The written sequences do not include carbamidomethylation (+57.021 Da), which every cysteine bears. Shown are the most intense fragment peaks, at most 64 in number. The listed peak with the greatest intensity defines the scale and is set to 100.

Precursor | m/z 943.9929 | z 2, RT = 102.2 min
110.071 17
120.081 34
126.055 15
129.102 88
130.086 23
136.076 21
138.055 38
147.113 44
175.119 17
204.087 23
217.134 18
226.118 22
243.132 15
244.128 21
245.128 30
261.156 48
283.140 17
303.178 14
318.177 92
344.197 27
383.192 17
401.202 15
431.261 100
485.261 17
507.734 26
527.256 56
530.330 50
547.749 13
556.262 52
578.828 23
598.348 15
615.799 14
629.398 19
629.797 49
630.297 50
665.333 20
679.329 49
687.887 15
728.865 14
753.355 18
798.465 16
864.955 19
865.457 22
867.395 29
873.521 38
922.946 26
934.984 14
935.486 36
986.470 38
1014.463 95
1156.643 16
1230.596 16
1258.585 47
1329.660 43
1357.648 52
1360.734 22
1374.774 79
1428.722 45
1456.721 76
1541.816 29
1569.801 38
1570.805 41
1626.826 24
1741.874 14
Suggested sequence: ASPRDPENFPFVVLGNK
Estimated confidence: firm
Modifications: none
Elemental formula: C86H131N23O25
Theoretical neutral mass: 1885.9686 Da
Share of listed intensity explained: 77%
Bonds covered: 12 of 16
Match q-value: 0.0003
Species: Bos taurus
Observed mass: 1885.971 Da
Cleavage: one end was not made by the enzyme
Order taken from the database: A1-S2, P3-D5, P6-E7
Peak identities: 147.113 -> y1 +K, 261.156 -> y2 +N, 318.177 -> y3 +G, 431.261 -> y4 +L, 530.330 -> y5 +V, 629.398 -> y6 +V, 873.521 -> y8 +PF, 1360.734 -> y12, 864.955 -> y15^2 +PRD, 527.256 -> b5, 753.355 -> b7 +PE, 867.395 -> b8 +N, 1014.463 -> b9 +F, 507.734 -> b9^2, 556.262 -> b10^2 +P, 1258.585 -> b11 +F, 629.797 -> b11^2, 1357.648 -> b12 +V, 679.329 -> b12^2, 1456.721 -> b13 +V, 728.865 -> b13^2, 1569.801 -> b14 +L, 1626.826 -> b15 +G, 129.102 -> y1-18, 130.086 -> y1-17, 244.128 -> y2-17, 547.749 -> b10-17^2, 986.470 -> a9, 1230.596 -> a11, 1329.660 -> a12, 1428.722 -> a13, 1541.816 -> a14, 934.984 -> prec-18^2, 935.486 -> prec-17^2, 217.134 -> int(FP-28), 245.128 -> int(FP), 344.197 -> int(PFV), 120.081 -> imm(F), 630.297 -> b11^2 M+1, 865.457 -> y15^2 M+1, 1570.805 -> b14 M+1

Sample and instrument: The biological material was derived from Bos taurus. Rod outer segments in LiP buffer, calmodulin titration, 5 min proteinase K or water, boiled, deoxycholate, TCEP/iodoacetamide, trypsin/Lys-C, C18 cleanup; Easy-nLC 1200 C18 120 min gradient, Orbitrap Exploris 480, 41-window DIA; pooled DDA for library. Recorded for this sample: material: rod outer segment membranes. Cleavage enzyme: trypsin. Acquisition: HCD on Orbitrap Exploris 480.